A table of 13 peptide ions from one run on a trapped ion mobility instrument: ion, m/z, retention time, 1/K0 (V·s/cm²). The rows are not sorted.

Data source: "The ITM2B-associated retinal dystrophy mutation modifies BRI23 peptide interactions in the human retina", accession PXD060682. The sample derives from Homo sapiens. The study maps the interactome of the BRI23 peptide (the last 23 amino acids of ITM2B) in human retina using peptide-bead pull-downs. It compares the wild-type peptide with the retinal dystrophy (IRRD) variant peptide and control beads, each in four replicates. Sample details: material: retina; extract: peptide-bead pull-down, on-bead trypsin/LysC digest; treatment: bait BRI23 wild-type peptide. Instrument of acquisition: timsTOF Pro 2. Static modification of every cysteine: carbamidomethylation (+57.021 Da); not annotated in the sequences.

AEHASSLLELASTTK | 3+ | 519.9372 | 27.6 min | 0.815
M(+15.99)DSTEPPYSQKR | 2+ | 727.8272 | 8.8 min | 0.980
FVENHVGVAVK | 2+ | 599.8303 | 13.3 min | 0.922
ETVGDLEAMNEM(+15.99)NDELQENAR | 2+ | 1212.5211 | 33.7 min | 1.235
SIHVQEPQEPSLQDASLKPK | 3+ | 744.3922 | 21.2 min | 1.045
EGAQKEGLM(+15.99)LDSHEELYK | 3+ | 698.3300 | 20.9 min | 0.958
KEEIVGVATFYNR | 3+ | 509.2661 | 26.5 min | 0.836
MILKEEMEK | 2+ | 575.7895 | 14.0 min | 0.926
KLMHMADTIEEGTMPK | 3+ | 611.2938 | 20.0 min | 0.886
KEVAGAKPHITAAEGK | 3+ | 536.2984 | 6.4 min | 0.843
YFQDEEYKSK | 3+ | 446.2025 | 10.4 min | 0.770
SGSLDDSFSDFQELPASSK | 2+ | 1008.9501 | 32.4 min | 1.176
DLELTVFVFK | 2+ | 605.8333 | 42.0 min | 0.940